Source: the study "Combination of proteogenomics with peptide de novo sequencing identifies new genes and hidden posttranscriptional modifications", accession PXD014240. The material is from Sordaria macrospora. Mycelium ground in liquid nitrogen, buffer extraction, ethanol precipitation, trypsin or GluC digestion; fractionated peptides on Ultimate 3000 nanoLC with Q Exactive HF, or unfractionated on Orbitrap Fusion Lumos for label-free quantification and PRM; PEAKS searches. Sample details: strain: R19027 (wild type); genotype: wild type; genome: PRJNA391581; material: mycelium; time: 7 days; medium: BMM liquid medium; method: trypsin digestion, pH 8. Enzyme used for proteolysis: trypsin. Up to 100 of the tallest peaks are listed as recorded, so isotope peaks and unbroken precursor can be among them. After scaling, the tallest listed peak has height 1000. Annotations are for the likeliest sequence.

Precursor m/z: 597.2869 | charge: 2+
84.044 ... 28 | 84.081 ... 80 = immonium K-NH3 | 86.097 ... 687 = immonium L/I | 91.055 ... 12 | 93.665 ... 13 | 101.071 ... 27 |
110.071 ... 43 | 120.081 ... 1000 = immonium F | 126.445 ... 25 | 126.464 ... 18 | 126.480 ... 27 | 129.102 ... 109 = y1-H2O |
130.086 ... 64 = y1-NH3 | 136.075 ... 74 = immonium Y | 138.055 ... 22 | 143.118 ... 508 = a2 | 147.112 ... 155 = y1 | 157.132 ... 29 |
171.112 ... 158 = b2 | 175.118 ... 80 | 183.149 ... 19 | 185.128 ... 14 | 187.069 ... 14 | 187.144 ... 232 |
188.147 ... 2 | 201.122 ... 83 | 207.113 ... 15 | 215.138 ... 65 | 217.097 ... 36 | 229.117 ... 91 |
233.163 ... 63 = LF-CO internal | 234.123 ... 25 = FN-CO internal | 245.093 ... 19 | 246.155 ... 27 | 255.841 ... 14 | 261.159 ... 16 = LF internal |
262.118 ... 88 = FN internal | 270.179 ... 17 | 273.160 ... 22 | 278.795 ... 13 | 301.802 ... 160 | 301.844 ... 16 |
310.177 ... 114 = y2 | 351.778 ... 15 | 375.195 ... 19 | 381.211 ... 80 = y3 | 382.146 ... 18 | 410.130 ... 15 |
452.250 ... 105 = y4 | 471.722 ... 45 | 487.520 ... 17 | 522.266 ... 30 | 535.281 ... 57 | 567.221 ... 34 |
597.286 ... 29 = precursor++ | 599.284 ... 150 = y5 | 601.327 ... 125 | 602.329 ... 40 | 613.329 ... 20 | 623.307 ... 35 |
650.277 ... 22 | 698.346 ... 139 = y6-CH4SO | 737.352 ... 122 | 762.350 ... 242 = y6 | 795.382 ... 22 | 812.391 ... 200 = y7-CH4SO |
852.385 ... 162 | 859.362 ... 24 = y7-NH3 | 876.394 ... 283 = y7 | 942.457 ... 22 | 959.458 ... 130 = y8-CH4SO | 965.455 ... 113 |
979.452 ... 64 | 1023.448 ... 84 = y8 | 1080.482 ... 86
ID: GLFNYM[Oxidation]AAYK, probability 0.98
Modifications: oxidation on M6; Formula: C56H80N12O15S; Mass error: +0.5 ppm; Intensity explained: 67%; Bond coverage: 8 of 9; Protein match: Adenosine deaminase domain-containing protein (SMACR_07113, A0A8S8ZWW9); Taxon: Sordaria macrospora; Residues the ladder does not order: G1-L2